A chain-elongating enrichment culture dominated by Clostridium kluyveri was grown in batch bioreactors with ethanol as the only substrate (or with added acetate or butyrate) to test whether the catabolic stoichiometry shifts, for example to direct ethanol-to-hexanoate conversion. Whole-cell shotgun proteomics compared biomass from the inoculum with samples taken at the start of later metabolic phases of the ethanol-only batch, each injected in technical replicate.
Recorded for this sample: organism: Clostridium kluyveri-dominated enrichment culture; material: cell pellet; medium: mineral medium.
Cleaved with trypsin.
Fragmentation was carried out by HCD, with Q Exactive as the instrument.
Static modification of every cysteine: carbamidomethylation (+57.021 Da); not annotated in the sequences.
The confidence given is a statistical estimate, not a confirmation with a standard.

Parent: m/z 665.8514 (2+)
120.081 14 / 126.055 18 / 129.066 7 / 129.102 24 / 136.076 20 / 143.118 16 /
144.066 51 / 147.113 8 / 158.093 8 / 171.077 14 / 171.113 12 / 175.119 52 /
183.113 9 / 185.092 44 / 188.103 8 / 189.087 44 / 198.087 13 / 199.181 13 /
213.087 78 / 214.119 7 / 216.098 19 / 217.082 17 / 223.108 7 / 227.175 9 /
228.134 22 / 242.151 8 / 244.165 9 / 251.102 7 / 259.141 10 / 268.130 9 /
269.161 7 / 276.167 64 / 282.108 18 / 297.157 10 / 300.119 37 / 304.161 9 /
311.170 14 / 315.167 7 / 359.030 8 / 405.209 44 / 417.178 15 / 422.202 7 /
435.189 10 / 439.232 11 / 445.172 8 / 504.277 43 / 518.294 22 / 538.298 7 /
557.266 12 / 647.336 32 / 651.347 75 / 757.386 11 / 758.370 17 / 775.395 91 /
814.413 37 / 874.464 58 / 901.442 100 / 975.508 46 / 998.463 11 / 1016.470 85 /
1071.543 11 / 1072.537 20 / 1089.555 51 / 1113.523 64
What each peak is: 175.119 [y1]; 304.161 [y2]; 405.209 [y3]; 518.294 [y4]; 647.336 [y5]; 775.395 [y6]; 874.464 [y7]; 975.508 [y8]; 1089.555 [y9]; 129.066 [b2]; 242.151 [b3]; 158.093 [y1-NH3]; 757.386 [y6-H2O]; 758.370 [y6-NH3]; 1071.543 [y9-H2O]; 1072.537 [y9-NH3]; 439.232 [b5-H2O]; 538.298 [b6-H2O]; 297.157 [int(NTV-H2O)]; 315.167 [int(NTV)]
Interpretation: AGINTVQELTER
Chance of being right: 0.99
Bonds covered: 10 of 11 | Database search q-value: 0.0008 | Precursor neutral mass: 1329.688 Da